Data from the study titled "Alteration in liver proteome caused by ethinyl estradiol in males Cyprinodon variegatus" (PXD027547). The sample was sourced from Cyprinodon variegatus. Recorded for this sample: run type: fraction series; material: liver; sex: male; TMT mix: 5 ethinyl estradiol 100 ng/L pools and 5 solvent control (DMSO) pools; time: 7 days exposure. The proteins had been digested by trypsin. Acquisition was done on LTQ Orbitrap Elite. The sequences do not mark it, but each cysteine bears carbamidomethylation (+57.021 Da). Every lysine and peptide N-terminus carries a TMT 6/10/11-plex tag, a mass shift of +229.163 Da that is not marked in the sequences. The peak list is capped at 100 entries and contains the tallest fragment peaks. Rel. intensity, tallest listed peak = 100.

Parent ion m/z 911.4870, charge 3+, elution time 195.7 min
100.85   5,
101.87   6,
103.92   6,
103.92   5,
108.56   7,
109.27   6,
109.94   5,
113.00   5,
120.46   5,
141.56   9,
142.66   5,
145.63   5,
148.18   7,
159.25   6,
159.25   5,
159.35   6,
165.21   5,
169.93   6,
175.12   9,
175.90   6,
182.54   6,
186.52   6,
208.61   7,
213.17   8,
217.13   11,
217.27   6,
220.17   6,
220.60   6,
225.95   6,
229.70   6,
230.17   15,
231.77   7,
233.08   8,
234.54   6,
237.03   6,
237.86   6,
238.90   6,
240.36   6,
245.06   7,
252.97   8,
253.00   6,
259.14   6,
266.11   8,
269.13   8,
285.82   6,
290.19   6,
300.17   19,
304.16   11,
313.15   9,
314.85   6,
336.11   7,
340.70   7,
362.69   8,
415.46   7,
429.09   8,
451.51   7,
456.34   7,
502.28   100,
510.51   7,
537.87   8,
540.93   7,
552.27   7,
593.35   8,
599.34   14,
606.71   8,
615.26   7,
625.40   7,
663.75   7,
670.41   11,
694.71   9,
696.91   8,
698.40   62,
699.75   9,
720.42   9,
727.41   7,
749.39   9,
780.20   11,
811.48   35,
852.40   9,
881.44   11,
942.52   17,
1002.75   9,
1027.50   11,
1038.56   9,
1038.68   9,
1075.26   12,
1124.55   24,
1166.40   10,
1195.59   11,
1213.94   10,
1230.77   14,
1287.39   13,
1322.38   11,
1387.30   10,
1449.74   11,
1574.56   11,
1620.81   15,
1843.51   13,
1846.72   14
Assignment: ASNPVIMIGPGTGIAPFMGFIQER (prob. 99%)
PTMs: only the fixed ones; Bond coverage: 12 of 23; From protein: NADPH--cytochrome P450 reductase (POR, A0A3Q2CN51); Species: Cyprinodon variegatus; Order not shown by the fragments: A1-N3, I8-G9, P10-I14, F17-M18, G19-Q22
Marked peaks:
| m/z | ion |
|---|---|
| 502.28 | b3 |
| 698.40 | b5 |
| 811.48 | b6 |
| 1124.55 | y9 |
| 942.52 | b7 |
| 1620.81 | y15 |
| 230.17 | intact tag |
| 599.34 | b4 |
| 1195.59 | y10 |
| 670.41 | a5 |
| 1027.50 | y8 |
| 1449.74 | y13-NH3 |
| 304.16 | y2 |
| 313.15 | int(GPGT) |
| 175.12 | y1 |
| 749.39 | y6 |